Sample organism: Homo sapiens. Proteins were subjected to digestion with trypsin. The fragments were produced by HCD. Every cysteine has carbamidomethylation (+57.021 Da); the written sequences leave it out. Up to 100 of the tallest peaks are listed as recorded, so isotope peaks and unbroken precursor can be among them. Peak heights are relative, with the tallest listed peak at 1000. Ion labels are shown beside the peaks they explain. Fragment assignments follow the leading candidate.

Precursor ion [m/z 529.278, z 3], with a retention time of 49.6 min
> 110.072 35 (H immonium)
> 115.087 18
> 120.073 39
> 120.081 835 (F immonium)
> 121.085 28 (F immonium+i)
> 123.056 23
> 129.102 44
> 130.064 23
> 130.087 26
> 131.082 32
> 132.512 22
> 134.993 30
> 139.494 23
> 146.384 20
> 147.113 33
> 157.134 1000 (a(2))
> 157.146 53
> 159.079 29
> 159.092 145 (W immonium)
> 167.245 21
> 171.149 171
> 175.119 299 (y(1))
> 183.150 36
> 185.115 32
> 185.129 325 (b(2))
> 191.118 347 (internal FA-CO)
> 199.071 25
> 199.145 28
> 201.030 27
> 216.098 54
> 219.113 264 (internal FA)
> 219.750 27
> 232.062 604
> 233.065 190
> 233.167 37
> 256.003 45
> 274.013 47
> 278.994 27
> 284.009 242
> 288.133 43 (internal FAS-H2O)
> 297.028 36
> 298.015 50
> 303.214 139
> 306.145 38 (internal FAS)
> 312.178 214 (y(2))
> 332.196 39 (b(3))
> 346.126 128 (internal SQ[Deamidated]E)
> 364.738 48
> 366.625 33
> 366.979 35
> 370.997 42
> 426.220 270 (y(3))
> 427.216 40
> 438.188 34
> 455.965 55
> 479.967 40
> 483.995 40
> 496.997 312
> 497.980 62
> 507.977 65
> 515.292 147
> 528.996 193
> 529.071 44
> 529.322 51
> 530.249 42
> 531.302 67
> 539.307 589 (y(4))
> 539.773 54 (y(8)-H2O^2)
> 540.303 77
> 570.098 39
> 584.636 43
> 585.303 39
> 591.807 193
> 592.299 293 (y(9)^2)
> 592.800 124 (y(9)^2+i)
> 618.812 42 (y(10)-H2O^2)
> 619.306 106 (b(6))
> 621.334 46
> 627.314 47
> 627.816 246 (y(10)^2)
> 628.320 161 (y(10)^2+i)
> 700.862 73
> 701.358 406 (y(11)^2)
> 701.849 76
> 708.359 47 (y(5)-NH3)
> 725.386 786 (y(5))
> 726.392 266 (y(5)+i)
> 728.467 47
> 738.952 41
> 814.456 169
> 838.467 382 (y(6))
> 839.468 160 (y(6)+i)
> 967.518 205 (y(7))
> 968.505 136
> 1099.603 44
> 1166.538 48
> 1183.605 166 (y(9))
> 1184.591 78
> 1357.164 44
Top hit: ALFASQ[Deamidated]ELWLNHR
Posterior probability: 99%
Modified residues: deamidation on Q6 | Molecular formula: C73H108N20O20 | Matched intensity: 62% | Bond coverage: 10 of 12 | Protein match: Zinc finger protein 574 (ZNF574, Q6ZN55) | Measured neutral mass: 1584.812 Da | Order not shown by the fragments: A1-L2, S5-Q6